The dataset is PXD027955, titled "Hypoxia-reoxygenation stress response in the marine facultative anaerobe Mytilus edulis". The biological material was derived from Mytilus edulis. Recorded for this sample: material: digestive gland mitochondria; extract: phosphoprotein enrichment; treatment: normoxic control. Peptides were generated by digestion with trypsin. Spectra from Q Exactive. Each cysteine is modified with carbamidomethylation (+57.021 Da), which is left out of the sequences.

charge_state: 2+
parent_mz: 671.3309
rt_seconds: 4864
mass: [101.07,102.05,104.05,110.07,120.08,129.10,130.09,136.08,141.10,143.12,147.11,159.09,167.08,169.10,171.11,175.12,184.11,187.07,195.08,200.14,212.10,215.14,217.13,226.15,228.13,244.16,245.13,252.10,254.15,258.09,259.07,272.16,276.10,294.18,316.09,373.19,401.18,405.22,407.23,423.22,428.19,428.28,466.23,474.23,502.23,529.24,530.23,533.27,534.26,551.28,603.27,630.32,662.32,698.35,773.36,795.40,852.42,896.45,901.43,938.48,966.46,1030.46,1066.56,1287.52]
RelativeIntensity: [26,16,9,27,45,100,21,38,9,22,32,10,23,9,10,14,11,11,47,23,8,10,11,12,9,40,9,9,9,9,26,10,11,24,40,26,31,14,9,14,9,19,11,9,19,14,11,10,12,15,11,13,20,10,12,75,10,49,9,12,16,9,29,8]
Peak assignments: {"101.07": "a1", "102.05": "immonium E", "104.05": "immonium M", "120.08": "immonium F", "129.10": "y1-18", "130.09": "y1-17", "143.12": "int GI-28", "147.11": "y1", "171.11": "int GI", "212.10": "b2-64", "215.14": "int IT", "217.13": "int PF-28", "245.13": "int PF", "254.15": "int GIT-18", "258.09": "b2-18", "259.07": "b2-17", "272.16": "int GIT", "276.10": "b2", "294.18": "y2", "316.09": "b3-17", "373.19": "int PFQ", "405.22": "y3-18", "423.22": "y3", "428.19": "b4-18", "474.23": "int TPFQ", "502.23": "int PFQE", "529.24": "b5-18", "530.23": "b5-17", "533.27": "y4-18", "534.26": "y4-17", "551.28": "y4", "662.32": "prec-18(2+)", "698.35": "y5", "773.36": "b7-18", "795.40": "y6", "896.45": "y7", "901.43": "b8-18", "1030.46": "b9-18", "1066.56": "y9"}
Peptide: QM[+15.9949]GITPFQEFK
How sure: very strong, 99%
Modifications: oxidation on M2 | Formula: C61H92N14O18S | Mass error: +2.8 ppm | Share of listed intensity explained: 65% | Protein match: Tumor protein D54 (MEDL_47213, A0A8S3TM87) | Protein positions: 86-96 | Organism: Mytilus edulis | Measured neutral mass: 1340.647 Da | Order taken from the database: Q1-M2, G3-I4